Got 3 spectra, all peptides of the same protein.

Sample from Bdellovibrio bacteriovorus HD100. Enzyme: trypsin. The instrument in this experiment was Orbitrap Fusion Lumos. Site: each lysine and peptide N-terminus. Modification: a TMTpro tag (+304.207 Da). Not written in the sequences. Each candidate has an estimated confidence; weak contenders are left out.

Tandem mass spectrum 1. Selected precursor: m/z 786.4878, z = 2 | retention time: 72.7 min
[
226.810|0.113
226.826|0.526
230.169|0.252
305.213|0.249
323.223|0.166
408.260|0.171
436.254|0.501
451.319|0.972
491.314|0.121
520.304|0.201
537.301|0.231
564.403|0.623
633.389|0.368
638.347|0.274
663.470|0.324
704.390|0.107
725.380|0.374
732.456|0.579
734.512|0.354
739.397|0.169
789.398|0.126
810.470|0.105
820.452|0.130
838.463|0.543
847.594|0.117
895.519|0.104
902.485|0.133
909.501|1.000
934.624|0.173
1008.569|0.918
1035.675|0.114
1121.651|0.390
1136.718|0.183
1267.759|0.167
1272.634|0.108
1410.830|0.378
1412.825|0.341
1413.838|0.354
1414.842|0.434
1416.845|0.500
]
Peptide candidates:
#1 MTTSLAVIK (very strong, 99%)
Interpreted peaks:
| m/z | ion |
|---|---|
| 451.319 | y1 |
| 564.403 | y2 |
| 663.470 | y3 |
| 734.512 | y4 |
| 847.594 | y5 |
| 934.624 | y6 |
| 1035.675 | y7 |
| 1136.718 | y8 |
| 436.254 | b1 |
| 537.301 | b2 |
| 638.347 | b3 |
| 725.380 | b4 |
| 838.463 | b5 |
| 909.501 | b6 |
| 1008.569 | b7 |
| 1121.651 | b8 |
| 820.452 | b5-H2O |
| 408.260 | a1 |
| 810.470 | a5 |
| 305.213 | tag ion |
Probably mixed in: SVM[Oxidation]TLFSGPTDIYSHQVR (3+), giving b2 491.314, b4 739.397, y6 789.398, y7 902.485, y11 1272.634

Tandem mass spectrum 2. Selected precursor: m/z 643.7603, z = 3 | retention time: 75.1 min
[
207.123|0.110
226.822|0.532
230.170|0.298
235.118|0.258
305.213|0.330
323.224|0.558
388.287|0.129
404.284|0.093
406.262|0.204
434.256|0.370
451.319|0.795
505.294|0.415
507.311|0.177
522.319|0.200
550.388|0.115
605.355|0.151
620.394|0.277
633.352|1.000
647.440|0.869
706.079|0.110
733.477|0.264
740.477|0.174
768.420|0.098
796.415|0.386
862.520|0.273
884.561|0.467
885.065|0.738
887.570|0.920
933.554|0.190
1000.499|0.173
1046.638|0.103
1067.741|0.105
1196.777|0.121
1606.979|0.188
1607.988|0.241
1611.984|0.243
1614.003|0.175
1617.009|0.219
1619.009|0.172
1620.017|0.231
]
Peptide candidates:
#1 TTLIEALKK (strong, 90%)
Interpreted peaks:
| m/z | ion |
|---|---|
| 451.319 | y1 |
| 1067.741 | y4 |
| 1196.777 | y5 |
| 406.262 | b1 |
| 507.311 | b2 |
| 620.394 | b3 |
| 733.477 | b4 |
| 862.520 | b5 |
| 933.554 | b6 |
| 1046.638 | b7 |
| 305.213 | tag ion |

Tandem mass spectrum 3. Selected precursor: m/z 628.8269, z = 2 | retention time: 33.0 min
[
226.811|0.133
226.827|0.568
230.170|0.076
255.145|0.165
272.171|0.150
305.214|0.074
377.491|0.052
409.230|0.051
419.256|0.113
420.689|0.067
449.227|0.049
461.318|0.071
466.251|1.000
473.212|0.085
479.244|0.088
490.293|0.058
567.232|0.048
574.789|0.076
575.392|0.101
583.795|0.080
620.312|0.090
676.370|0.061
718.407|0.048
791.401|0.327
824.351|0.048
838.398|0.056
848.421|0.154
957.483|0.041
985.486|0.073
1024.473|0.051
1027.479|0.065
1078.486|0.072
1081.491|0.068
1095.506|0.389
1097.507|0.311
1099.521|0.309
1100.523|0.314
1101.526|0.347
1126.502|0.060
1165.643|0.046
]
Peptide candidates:
#1 NAWDGHPR (very strong, 99%)
Interpreted peaks:
| m/z | ion |
|---|---|
| 272.171 | y2 |
| 409.230 | y3 |
| 466.251 | y4 |
| 838.398 | y7 |
| 419.256 | b1 |
| 490.293 | b2 |
| 676.370 | b3 |
| 791.401 | b4 |
| 848.421 | b5 |
| 985.486 | b6 |
| 255.145 | y2-NH3 |
| 449.227 | y4-NH3 |
| 957.483 | a6 |
| 620.312 | precursor-NH3++ |
| 305.214 | tag ion |

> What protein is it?
NadR/Ttd14 AAA domain-containing protein (Bd2390, Q6MKJ8).

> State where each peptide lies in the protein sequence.
TTLIEALKK (18-26), NAWDGHPR (156-163), MTTSLAVIK (177-185).

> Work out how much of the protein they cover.
Together they cover 26 out of 201 residues (13%).